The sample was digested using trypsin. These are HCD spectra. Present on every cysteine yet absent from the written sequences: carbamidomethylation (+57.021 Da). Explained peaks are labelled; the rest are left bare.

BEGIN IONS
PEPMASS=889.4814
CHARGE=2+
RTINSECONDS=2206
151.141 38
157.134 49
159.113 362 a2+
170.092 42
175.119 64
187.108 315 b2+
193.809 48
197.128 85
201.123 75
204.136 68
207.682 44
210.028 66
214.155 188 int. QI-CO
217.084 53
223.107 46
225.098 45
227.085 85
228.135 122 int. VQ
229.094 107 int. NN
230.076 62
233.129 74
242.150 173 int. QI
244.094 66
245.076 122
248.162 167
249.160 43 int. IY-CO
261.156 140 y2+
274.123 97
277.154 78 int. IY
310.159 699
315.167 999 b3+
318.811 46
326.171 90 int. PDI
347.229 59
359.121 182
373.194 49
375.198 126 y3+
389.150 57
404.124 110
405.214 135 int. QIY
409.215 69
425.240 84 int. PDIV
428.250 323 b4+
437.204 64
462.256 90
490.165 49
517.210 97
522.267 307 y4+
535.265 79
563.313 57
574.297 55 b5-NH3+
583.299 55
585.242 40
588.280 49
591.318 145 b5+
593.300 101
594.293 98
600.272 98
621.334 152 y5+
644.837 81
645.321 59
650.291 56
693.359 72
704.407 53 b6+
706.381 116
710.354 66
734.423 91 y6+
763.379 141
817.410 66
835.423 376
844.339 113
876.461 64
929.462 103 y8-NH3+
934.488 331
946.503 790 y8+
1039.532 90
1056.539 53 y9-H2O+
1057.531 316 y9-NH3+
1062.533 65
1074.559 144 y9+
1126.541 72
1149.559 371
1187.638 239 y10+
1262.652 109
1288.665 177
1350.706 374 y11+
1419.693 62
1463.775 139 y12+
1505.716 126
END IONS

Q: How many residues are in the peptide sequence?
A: Residues: 15.

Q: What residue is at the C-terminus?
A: K, lysine.

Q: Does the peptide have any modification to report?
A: Nope.

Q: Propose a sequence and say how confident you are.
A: SVQIYIQPDIVFNNK
Estimated confidence: 0.99

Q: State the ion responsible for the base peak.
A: m/z 315.167 corresponds to b3+, i.e. the first 3 residues (SVQ), charge 1+.

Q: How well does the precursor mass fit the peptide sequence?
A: By calculation the m/z is 889.4778, which means an error of +4.1 ppm.